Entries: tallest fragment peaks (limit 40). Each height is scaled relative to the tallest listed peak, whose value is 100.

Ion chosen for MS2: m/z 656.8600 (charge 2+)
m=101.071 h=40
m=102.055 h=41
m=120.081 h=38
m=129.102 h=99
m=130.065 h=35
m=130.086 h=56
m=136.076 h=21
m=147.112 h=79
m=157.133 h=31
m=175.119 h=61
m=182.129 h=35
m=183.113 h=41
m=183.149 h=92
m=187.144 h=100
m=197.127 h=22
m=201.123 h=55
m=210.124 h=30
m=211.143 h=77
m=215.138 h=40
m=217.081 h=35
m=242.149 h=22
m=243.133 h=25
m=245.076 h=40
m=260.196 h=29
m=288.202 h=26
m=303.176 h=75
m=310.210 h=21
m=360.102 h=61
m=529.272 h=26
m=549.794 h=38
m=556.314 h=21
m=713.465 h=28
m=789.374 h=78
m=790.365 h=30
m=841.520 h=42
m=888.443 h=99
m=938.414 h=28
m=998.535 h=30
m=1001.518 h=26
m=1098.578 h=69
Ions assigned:
- a2, 187.144
- y7, 888.443
- y6, 789.374
- y2, 303.176
- y9, 1098.578
- y1, 175.119
- Imm-E, 102.055
- b2, 215.138
- Imm-Q, 101.071
- y9 2+, 549.794
- y8, 1001.518
- b2-H2O, 197.127
- internal PLV, 310.210
Candidate: TLPLVEEIDQR - 99%
Molecular formula: C57H97N15O20 | Monoisotopic mass: 1311.7034 Da | Mass error: +1.5 ppm | Intensity explained: 39% | Cleavages seen: 6 of 10 | From protein: Protein adenylyltransferase FICD (FICD, Q9BVA6) | Position in protein: 183-193 | Taxon: Homo sapiens | Measured neutral mass: 1311.705 Da | Order not fixed by the main ion series: T1-L2, E6-D9

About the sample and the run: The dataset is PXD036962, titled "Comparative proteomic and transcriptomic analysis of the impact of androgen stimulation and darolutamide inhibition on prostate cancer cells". The sample was obtained from Homo sapiens. Recorded for this sample: strain: VCaP; material: prostate cancer cell line. The enzyme used for digestion was trypsin. Instrument: Q Exactive Plus; fragmentation: HCD.